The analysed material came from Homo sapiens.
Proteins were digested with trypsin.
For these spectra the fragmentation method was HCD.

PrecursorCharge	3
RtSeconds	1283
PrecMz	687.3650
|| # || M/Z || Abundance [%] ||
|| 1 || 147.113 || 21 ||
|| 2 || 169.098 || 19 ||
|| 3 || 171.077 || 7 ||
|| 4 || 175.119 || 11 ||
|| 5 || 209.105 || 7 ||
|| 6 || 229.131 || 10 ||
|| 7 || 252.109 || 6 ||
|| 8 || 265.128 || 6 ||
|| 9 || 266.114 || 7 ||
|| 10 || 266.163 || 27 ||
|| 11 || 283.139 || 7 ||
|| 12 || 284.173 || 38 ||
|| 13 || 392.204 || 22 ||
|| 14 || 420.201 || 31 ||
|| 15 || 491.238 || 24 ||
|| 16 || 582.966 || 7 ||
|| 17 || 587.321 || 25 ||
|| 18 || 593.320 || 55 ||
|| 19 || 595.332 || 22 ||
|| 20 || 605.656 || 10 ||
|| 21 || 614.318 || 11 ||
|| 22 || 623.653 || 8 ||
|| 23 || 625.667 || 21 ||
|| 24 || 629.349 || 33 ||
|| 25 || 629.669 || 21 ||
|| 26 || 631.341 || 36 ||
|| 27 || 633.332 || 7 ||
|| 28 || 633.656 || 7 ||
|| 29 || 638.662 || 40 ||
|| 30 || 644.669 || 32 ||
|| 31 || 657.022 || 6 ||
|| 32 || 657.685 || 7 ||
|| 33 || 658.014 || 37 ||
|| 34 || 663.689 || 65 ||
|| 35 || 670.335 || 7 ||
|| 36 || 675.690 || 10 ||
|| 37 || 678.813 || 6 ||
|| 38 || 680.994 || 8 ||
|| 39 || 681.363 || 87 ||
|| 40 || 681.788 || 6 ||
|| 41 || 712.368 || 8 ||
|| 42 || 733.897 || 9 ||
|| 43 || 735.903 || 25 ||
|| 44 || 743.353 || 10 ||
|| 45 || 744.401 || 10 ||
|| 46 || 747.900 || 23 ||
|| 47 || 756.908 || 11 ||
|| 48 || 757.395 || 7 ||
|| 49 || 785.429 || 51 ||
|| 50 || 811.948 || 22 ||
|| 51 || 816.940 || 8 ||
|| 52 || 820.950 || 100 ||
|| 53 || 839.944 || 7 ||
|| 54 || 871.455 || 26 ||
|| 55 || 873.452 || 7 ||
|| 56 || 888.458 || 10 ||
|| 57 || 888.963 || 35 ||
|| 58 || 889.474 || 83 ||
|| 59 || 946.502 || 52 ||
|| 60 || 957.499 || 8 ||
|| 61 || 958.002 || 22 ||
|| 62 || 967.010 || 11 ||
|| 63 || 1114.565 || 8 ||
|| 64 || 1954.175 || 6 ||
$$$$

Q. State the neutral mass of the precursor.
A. It is 2059.073 Da, since (m/z − 1.00728) × 3 gives that value.

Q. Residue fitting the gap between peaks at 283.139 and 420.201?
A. Peak-to-peak difference 137.062; matches histidine (H), residue mass 137.059.

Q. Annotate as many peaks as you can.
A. y1+ at 147.113, y2+ at 284.173, y5+ at 614.318, y6+ at 743.353, y7+ at 871.455, y9+ at 1114.565, y12++ at 735.903, y13++ at 785.429, y14++ at 820.950, y15++ at 889.474, y15+++ at 593.320, y16++ at 946.502, y16+++ at 631.341, y17+++ at 663.689, b2+ at 169.098, b3+ at 283.139, b4+ at 420.201, b5+ at 491.238, b11++ at 595.332, b16++ at 888.963, b17++ at 957.499, y2-H2O+ at 266.163, y14-H2O++ at 811.948, b3-H2O+ at 265.128, b3-NH3+ at 266.114, a4+ at 392.204, precursor-H2O+++ at 681.363, int. HA at 209.105, int. NH at 252.109

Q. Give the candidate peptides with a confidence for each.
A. APNHAVVTRKDKEAC(cam)VHK (confidence 99%)